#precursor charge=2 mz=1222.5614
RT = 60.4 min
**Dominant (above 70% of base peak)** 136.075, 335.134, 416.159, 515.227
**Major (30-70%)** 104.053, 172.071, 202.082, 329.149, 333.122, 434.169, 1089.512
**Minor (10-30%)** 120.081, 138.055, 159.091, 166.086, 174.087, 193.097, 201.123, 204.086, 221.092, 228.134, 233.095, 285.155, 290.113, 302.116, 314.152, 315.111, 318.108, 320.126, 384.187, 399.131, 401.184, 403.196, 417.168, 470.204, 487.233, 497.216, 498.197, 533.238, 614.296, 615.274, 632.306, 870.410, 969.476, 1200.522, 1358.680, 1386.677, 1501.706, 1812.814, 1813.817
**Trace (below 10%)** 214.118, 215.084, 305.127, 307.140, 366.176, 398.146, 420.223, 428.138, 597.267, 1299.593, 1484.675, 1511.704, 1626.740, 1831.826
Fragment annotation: 166.086 -> y1 +F | 329.149 -> y2 +Y | 1511.704 -> y14 | 1626.740 -> y15 +D | 1812.814 -> y16 +W | 202.082 -> b2 +NS | 333.122 -> b3 +M | 434.169 -> b4 +T | 533.238 -> b5 +V | 632.306 -> b6 +V | 1089.512 -> b9 +WDR | 1386.677 -> b12 +PTV | 1501.706 -> b13 +D | 1831.826 -> b17 | 315.111 -> b3-H2O | 416.159 -> b4-H2O | 515.227 -> b5-H2O | 614.296 -> b6-H2O | 615.274 -> b6-NH3 | 1484.675 -> b13-NH3 | 1813.817 -> b17-H2O | 174.087 -> a2 | 305.127 -> a3 | 1358.680 -> a12 | 172.071 -> internal-NG | 193.097 -> internal-GY-CO | 201.123 -> internal-TV | 215.084 -> internal-MT-H2O | 221.092 -> internal-GY | 228.134 -> internal-IN | 233.095 -> internal-MT | 285.155 -> internal-ING | 302.116 -> internal-SMT-H2O | 320.126 -> internal-SMT | 335.134 -> internal-NGY | 401.184 -> internal-VWD | 104.053 -> imm(M) | 120.081 -> imm(F) | 136.075 -> imm(Y) | 159.091 -> imm(W)
Peptide: NSMTVVWDRPTVDGGSEINGYF (99%)
Mods: none | Molecular formula: C107H158N28O36S | Theoretical neutral mass: 2443.1114 Da | Precursor error: -1.3 ppm | Share of listed intensity explained: 79% | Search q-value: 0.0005 | Source protein: Titin (Ttn, A2ASS6) | Residues: 28869-28890 | Organism: Mus musculus | Cleavage: one end was not made by the enzyme | Order taken from the database: N1-S2, P10-V12, G14-E17, I18-G20

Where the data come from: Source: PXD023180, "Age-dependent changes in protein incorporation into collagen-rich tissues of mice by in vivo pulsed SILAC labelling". The sample comes from Mus musculus. Sample conditions: treatment: pulsed SILAC heavy lysine diet. The sample was digested using trypsin. Ion dissociation was performed by HCD.